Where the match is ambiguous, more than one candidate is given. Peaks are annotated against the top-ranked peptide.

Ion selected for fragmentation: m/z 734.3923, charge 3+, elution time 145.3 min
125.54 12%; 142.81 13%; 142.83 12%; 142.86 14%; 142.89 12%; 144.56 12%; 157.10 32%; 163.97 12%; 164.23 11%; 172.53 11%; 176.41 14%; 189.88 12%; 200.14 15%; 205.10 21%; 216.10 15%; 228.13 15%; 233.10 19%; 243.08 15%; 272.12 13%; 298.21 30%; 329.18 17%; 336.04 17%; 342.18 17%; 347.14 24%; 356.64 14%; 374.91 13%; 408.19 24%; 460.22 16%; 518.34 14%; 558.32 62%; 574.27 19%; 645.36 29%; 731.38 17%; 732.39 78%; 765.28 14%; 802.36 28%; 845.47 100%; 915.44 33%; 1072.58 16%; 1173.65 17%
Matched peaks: {"y(2)": 298.21, "y(4)": 558.32, "y(5)": 645.36, "y(6)": 732.39, "y(7)": 845.47, "y(10)": 1173.65, "b(2)": 233.10, "b(3)": 347.14, "b(4)": 460.22, "b(5)": 574.27, "b(7)": 802.36, "b(8)": 915.44, "a(2)": 205.10, "internal NL-28": 200.14, "internal TN": 216.10, "internal NL": 228.13, "internal LTN": 329.18, "internal PYF": 408.19}
Candidates:
#1 TMNLNPMILTNILSSPYFK(+4.03), 0.99
PTMs: a SILAC label on K19 | Calculated monoisotopic mass: 2200.1574 Da | Mass error: -1.1 ppm | Intensity explained: 64% | Backbone bonds with an ion: 12 of 18 | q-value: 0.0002 | From protein: Pre-mRNA-splicing factor 38B (PRPF38B, Q5VTL8) | Neutral mass: 2200.155 Da

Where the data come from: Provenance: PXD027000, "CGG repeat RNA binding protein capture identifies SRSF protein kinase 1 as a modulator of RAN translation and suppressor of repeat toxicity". The sample analysed here came from Homo sapiens. Recorded for this sample: strain: HEK293T; material: cells; extract: FLAG pull-down of PP7-tagged RNA. Enzyme used for proteolysis: trypsin. Fragmentation: HCD; instrument: Orbitrap Fusion.